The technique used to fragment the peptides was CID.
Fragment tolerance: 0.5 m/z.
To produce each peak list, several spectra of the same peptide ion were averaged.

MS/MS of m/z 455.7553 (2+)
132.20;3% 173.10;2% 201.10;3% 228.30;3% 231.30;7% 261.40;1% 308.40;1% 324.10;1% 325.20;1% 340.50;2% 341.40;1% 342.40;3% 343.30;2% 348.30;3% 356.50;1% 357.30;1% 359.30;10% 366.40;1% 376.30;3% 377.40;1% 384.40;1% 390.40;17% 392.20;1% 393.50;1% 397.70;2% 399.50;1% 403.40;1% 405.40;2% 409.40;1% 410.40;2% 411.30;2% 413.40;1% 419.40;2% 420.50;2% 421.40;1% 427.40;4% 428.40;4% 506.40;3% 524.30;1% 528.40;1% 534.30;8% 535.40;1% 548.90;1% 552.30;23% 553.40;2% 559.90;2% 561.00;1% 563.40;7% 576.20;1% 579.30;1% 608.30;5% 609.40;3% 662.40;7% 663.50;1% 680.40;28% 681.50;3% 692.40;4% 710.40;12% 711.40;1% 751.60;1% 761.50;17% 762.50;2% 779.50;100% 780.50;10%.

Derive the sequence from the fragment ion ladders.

At charge 2+, a precursor m/z of 455.7553 gives a neutral mass of 909.496 Da.

y series, read from the C-terminus, beginning at water plus a proton (19.018):
y1 132.20: +113.18 = L/I
y2 231.30: +99.10 = V
y ion 359.30: +128.00 = a gap that fits K/Q, or A + G (order open)
y ion 506.40: +147.10 = F
y ion 563.40: +57.00 = G
y ion 710.40: +147.00 = F
Subtracting the last y ion from MH+: 200.10 = a gap that fits A + E, or C + P, or L/I + S, or T + V (order open)

b series from the N-terminal end, starting value H+ (1.007):
b2 201.10: +200.09 = a gap that fits A + E, or C + P, or L/I + S, or T + V (order open)
b3 348.30: +147.20 = F
b4 405.40: +57.10 = G
b5 552.30: +146.90 = F
b6 609.40: +57.10 = G
b7 680.40: +71.00 = A
b8 779.50: +99.10 = V
Last b ion to whole peptide (MH+, less water): 112.99 = L/I

So far the sequence reads (200.09 Da)FGFGAVL, with masses in place of the unread parts. Any L could be I.

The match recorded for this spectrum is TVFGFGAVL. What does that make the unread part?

TV accounts for the 200.09 gap (calc. 200.116).
The peptide's calculated mass is 909.496 Da.

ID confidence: 0.99
Matched peaks: 779.50 b8 | 680.40 b7 | 552.30 b5 | 761.50 b8-18 | 710.40 y7 | 780.50 b8+i | 359.30 y4 | 534.30 b5-18 | 563.40 y6 | 662.40 b7-18 | 231.30 y2 | 201.10 b2 | 609.40 b6 | 348.30 b3 | 506.40 y5 | 132.20 y1 | 681.50 b7+i | 405.40 b4 | 553.40 b5+i | 762.50 b8-18+i | 663.50 b7-18+i | 711.40 y7+i | 535.40 b5-18+i